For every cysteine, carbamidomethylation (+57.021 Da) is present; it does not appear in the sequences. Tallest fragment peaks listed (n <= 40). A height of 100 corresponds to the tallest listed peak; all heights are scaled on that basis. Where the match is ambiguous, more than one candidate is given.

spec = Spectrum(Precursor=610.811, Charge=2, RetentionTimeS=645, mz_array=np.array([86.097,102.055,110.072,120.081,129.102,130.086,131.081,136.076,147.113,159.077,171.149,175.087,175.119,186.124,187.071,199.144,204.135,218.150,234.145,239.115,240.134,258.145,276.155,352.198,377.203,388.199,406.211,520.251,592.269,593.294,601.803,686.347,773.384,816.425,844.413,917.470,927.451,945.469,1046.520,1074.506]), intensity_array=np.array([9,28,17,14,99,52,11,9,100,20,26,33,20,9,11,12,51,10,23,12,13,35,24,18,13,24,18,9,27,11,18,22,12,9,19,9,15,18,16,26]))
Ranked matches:
1) VVTRDDSATEK (0.99)
Modified residues: none
Molecular formula: C49H85N15O21
Calculated mass: 1219.6044 Da
Cleavages seen: 6 of 10
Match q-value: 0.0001
Protein: DNA-directed RNA polymerase II subunit RPB2 (rpb-2, Q10578)
Species: Caenorhabditis elegans
Identified fragments:
y1+	147.113
y2+	276.155
y3+	377.203
b2+	199.144
b6+	686.347
b7+	773.384
b8+	844.413
b9+	945.469
b10+	1074.506
y1-H2O+	129.102
y1-NH3+	130.086
y2-H2O+	258.145
b9-H2O+	927.451
a2+	171.149
a8+	816.425
a9+	917.470
p-H2O++	601.803
internal SA-CO	131.081
internal SA	159.077
imm E	102.055

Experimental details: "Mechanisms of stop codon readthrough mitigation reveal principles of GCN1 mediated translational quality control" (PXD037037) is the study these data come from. The study's record names Caenorhabditis elegans and Homo sapiens. Digestion protease: trypsin. Fragmentation was carried out by HCD, with Q Exactive HF as the instrument.